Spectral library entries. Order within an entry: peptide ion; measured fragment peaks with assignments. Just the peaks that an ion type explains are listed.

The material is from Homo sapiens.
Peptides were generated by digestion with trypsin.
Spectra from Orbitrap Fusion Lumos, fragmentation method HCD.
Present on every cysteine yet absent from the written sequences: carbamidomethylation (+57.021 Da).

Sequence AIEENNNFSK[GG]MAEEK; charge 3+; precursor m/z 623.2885
157.133 100 a2
185.128 19 b2
258.145 17 y2-H2O
276.155 18 y2
476.238 19 y4
607.276 44 y5
936.443 48 y7
1083.517 34 y8
1197.562 27 y9
Probability correct: 0.85
Also possible: ALEENNNFSK[GG]MAEEK, probability 0.15

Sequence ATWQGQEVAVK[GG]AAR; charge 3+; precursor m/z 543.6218
145.097 14 a2
159.091 70 immonium W
173.092 16 b2
175.118 14 y1
186.087 13 internal QG
246.156 14 y2
317.193 35 y3
329.704 20 y5²⁺
341.162 16 b3-H2O
365.220 14 y6²⁺
559.331 59 y4
571.818 12 y10²⁺
626.844 26 y11-H2O²⁺
627.343 30 y11-H2O²⁺ isotope
658.400 56 y5
729.436 100 y6
801.357 10 b7
828.503 37 y7
957.552 31 y8
1142.630 34 y10
Probability correct: 0.99